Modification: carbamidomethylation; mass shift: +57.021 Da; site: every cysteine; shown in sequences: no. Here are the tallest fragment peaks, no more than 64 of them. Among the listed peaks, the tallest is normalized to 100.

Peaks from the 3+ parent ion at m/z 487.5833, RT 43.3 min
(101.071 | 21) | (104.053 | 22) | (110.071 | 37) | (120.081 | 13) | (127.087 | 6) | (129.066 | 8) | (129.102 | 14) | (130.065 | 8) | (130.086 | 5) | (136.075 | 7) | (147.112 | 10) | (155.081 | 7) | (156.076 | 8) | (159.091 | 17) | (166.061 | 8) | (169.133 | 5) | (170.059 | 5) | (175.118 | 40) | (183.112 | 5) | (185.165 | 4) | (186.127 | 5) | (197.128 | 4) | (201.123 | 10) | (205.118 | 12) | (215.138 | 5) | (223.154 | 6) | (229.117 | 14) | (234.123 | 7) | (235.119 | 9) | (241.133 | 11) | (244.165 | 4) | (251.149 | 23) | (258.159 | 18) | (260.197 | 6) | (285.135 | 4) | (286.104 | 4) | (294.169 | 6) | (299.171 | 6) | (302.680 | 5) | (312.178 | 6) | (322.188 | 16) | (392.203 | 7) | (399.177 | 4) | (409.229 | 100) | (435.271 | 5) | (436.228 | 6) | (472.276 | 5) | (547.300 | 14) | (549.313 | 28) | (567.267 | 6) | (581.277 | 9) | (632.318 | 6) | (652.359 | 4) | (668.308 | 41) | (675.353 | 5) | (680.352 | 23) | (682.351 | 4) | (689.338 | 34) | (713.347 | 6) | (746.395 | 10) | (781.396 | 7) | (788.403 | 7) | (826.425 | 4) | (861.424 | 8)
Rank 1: LHALNMLSGDPHR
Probability correct: 99%
Not ruled out: -
Mods: none
Formula: C62H101N21O18S
Mass error: -5.0 ppm
Matched intensity: 55%
Measured neutral mass: 1459.728 Da
Stretches of unproven order: L1-H2, G9-D10
Labelled peaks: 175.118 [y1], 312.178 [y2], 409.229 [y3], 205.118 [y3^2+], 581.277 [y5], 668.308 [y6], 781.396 [y7], 251.149 [b2], 322.188 [b3], 435.271 [b4], 549.313 [b5], 680.352 [b6], 294.169 [y2-H2O], 392.203 [y3-NH3], 223.154 [a2], 652.359 [a6], 183.112 [LS-H2O internal], 201.123 [LS internal], 235.119 [PH internal], 299.171 [ALN internal], 436.228 [HALN internal], 104.053 [imm M], 110.071 [imm H]

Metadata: Cleavage enzyme: trypsin. Tandem mass spectra were obtained on Q Exactive HF by means of HCD fragmentation.